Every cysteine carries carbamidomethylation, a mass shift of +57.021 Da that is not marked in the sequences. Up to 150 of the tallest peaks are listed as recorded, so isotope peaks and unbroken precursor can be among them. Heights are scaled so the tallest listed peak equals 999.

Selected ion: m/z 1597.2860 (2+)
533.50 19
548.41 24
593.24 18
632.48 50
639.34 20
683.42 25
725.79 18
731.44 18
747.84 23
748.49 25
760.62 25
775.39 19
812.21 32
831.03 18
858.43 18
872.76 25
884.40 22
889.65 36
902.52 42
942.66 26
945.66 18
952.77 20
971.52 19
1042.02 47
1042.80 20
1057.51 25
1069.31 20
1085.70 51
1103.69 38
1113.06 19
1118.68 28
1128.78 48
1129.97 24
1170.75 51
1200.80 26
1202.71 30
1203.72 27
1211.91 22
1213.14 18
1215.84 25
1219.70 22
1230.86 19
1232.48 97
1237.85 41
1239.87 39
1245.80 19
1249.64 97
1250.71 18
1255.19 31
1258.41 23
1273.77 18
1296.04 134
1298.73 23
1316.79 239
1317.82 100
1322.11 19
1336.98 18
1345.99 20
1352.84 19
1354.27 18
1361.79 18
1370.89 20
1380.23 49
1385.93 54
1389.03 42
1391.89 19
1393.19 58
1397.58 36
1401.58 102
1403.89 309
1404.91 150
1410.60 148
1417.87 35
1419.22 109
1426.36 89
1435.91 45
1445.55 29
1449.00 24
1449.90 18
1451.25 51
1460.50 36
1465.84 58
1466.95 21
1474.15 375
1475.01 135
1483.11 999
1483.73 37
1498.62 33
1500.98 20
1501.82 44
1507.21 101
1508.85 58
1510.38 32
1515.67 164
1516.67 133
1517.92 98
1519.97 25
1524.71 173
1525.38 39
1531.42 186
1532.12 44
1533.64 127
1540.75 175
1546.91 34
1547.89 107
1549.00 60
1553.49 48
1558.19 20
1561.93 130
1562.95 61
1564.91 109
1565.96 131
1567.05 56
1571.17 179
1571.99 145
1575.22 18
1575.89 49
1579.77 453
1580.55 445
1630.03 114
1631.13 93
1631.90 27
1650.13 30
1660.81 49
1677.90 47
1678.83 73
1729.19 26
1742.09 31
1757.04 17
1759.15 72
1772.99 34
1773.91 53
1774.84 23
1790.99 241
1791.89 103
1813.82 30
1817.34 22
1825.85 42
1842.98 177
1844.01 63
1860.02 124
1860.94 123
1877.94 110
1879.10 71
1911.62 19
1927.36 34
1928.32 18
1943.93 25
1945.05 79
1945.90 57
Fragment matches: 760.62 y7, 889.65 y8, 1219.70 y11, 1316.79 y12, 1403.89 y13, 1630.03 y15, 1759.15 y16, 1945.05 y17, 1426.36 y25++, 1483.11 y27++, 1540.75 y28++, 902.52 b9, 1249.64 b12, 1435.91 b13, 1564.91 b14, 1677.90 b15, 1790.99 b16, 1877.94 b17, 1410.60 b26++, 1202.71 y11-NH3, 1298.73 y12-H2O, 1531.42 y28-H2O++, 748.49 b8-NH3, 884.40 b9-H2O, 1085.70 b11-NH3, 1232.48 b12-NH3, 1546.91 b14-H2O, 1547.89 b14-NH3, 1660.81 b15-NH3, 1772.99 b16-H2O, 1773.91 b16-NH3, 1860.02 b17-H2O, 1203.72 y11-NH3 13C, 1250.71 b12 13C, 1317.82 y12 13C, 1404.91 y13 13C, 1549.00 b14-NH3 13C, 1565.96 b14 13C, 1631.13 y15 13C, 1774.84 b16-NH3 13C, 1791.89 b16 13C, 1879.10 b17 13C, 1945.90 y17 13C
What it could be: {"NNGGGHLN[Deamidated]HSLFWELLSPNSEEKGTVVEK": "weak", "NN[Deamidated]GGGHLNHSLFWELLSPNSEEKGTVVEK": "weak"}
The site of the modification is ambiguous.
Protein: Superoxide dismutase [Mn/Fe] 1 (sodA, P0A0J1) | Organism: Staphylococcus aureus

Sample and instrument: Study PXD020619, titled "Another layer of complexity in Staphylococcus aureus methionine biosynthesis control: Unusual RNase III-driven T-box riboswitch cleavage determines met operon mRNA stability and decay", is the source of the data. The sample comes from Staphylococcus aureus subsp. aureus str. Newman. Enzymatic digestion was performed using trypsin. Fragmentation method: CID. Expect fragment mass errors of up to 0.5 m/z.